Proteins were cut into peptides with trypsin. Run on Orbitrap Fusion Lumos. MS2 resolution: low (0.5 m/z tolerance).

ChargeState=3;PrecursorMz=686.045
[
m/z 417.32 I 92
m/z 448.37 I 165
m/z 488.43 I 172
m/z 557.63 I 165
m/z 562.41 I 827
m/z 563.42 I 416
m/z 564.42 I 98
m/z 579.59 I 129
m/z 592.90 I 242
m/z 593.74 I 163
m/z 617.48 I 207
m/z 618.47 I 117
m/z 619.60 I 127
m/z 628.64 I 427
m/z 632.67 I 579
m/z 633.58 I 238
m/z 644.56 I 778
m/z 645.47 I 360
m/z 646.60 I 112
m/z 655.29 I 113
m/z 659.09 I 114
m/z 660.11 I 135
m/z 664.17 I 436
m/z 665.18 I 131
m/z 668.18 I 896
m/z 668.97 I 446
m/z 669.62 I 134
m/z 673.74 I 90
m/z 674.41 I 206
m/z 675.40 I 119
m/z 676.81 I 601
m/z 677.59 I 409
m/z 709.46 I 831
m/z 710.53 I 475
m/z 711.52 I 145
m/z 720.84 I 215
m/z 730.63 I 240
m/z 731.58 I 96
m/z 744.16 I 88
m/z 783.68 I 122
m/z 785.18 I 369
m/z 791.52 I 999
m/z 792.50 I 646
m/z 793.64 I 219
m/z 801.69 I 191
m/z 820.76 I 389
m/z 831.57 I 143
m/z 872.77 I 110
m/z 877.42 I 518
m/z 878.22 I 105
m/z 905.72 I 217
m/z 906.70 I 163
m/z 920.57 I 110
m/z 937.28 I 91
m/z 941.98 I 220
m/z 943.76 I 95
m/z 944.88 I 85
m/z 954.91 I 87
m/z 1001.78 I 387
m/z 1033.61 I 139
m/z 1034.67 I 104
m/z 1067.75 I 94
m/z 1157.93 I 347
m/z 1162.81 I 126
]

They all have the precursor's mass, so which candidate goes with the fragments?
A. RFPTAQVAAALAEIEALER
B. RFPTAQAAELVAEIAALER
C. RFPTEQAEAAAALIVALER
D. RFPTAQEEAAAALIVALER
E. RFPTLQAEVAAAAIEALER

Candidate E: RFPTLQAEVAAAAIEALER. Counting the matched b and y ions gives 14 for A, 10 for B, 6 for C, 6 for D and 16 for E.

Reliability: 99%
Peak labels: 417.32 = y3 | 488.43 = y4 | 557.63 = y11^2 or b10^2 | 592.90 = b11^2 | 617.48 = y5 | 628.64 = b12^2 | 664.17 = b13^2 | 785.18 = b15^2 | 820.76 = b16^2 | 877.42 = y17^2 or b17^2